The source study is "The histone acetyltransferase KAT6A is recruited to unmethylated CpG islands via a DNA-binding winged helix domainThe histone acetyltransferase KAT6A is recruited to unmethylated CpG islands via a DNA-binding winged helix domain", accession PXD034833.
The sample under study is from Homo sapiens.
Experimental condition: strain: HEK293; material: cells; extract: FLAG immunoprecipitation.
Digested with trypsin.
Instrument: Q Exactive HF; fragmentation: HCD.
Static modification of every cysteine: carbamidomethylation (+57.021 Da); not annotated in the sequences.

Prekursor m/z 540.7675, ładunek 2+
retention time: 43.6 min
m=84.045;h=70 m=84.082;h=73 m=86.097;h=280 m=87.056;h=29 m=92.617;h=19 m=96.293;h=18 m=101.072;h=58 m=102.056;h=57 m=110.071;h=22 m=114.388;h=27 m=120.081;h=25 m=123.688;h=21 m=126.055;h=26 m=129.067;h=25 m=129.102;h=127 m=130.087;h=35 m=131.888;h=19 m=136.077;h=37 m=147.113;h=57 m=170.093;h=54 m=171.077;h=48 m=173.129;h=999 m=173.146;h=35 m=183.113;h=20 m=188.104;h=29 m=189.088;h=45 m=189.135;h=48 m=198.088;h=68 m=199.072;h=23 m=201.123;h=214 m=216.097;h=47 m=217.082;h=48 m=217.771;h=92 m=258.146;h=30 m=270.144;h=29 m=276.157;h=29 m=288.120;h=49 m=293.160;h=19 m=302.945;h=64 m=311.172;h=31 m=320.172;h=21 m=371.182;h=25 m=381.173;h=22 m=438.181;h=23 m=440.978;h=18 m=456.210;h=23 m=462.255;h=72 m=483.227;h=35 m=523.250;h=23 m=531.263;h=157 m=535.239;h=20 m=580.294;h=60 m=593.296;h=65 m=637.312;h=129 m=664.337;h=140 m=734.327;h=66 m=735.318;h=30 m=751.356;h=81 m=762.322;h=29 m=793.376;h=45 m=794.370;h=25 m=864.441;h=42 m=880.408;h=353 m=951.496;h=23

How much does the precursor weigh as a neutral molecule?
1079.520 Da [(m/z − 1.00728) × 2].

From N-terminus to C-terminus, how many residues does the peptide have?
Number of residues: 10.

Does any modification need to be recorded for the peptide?
No, there is none to report.

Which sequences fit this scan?
SLSEAMSVEK
Posterior probability: 99%

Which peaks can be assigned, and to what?
147.113,y1
276.157,y2
462.255,y4
593.296,y5
664.337,y6
793.376,y7
880.408,y8
201.123,b2
129.102,y1-H2O
130.087,y1-NH3
258.146,y2-H2O
183.113,b2-H2O
270.144,b3-H2O
173.129,a2
189.088,internal-SE-CO
199.072,internal-SE-H2O
217.082,internal-SE
288.120,internal-SEA
84.045,E-H2O immonium
84.082,K-NH3 immonium
86.097,L/I immonium
102.056,E immonium